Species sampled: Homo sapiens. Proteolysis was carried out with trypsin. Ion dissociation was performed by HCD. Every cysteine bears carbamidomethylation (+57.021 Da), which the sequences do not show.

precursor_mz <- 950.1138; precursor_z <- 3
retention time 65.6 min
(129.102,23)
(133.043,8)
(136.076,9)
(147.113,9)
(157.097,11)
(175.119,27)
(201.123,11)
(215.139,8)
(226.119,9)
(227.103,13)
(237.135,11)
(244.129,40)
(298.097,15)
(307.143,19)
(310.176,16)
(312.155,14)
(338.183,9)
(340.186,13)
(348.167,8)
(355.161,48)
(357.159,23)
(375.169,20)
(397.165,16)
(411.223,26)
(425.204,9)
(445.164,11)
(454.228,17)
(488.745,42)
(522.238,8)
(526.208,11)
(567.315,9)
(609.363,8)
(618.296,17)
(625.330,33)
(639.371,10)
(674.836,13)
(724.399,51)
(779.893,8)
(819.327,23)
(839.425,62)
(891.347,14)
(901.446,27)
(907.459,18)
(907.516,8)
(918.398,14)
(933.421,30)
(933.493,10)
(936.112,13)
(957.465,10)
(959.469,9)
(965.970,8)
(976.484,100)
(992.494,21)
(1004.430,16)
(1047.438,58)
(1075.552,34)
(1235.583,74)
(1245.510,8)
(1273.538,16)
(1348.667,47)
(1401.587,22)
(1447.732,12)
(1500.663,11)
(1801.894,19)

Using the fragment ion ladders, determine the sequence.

Since the precursor at m/z 950.1138 has charge 3+, its neutral mass is 2847.320 Da.

The y-ion series, read from the C-terminus, with a start of 19.018 (water plus a proton):
y1 175.119: +156.101 = R
y2 338.183: +163.064 = Y
y? 625.330: +287.147 = a gap (could be M + R, in either order)
y? 724.399: +99.069 = V
y? 839.425: +115.026 = D
y? 976.484: +137.059 = H
y? 1075.552: +99.068 = V
y? 1235.583: +160.031 = C(+57.02)
y? 1348.667: +113.084 = L/I
y? 1447.732: +99.065 = V
y? 1801.894: +354.162 = an unassigned stretch
Intact peptide (MH+) less the final y ion: 1046.43 = an unassigned stretch

With a proton (1.007) as the starting point, the b ladder from the N-terminus reads:
b? 157.097: +156.090 = a gap (could be R, or G + V, in either order)
b? 244.129: +87.032 = S
b? 375.169: +131.040 = M
b? 522.238: +147.069 = F
b? 819.327: +297.089 = a gap (could be C(+57.02) + H, in either order)
b? 918.398: +99.071 = V
b? 1047.438: +129.040 = E
b? 1273.538: +226.100 = a gap (could be E + P, in either order)
b? 1401.587: +128.049 = Q
b? 1500.663: +99.076 = V

That gives {156.090}SMF{297.089}VE{226.100}QVLCVHDV{287.147}YR; these steps do not settle the rest. Each L may be isoleucine.

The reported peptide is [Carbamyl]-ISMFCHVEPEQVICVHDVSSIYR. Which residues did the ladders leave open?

156.090: [Carbamyl]-I, 156.090 by calculation
297.089: C[Carbamidomethyl]H, 297.090 by calculation
226.100: PE, 226.095 by calculation
287.147: SSI, 287.148 by calculation
The peptide's calculated mass is 2847.314 Da.

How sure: firm, 99%
Fragment ions:
976.484,y8
1235.583,y10
839.425,y7
1047.438,b8
724.399,y6
355.161,int(PEQ)
1348.667,y11
488.745,y8++
244.129,b2
1075.552,y9
625.330,y5
901.446,y15++
175.119,y1
357.159,b3-H2O
819.327,b6
129.102,a1
1401.587,b11
375.169,b3
1801.894,y15
618.296,y10++
454.228,int(PEQV)
1273.538,b10
397.165,int(CHV)
298.097,int(CH)
918.398,b7
227.103,int(EP)
674.836,y11++
1447.732,y12
237.135,int(HV)
445.164,int(FCH)
526.208,int(CHVE)
157.097,b1
201.123,int(SI)
1500.663,b12
957.465,y16-NH3++
338.183,y2
567.315,int(PEQVI)
226.119,b2-H2O
136.076,immonium Y
779.893,y13-NH3++
133.043,immonium C(cam)
965.970,y16++
522.238,b4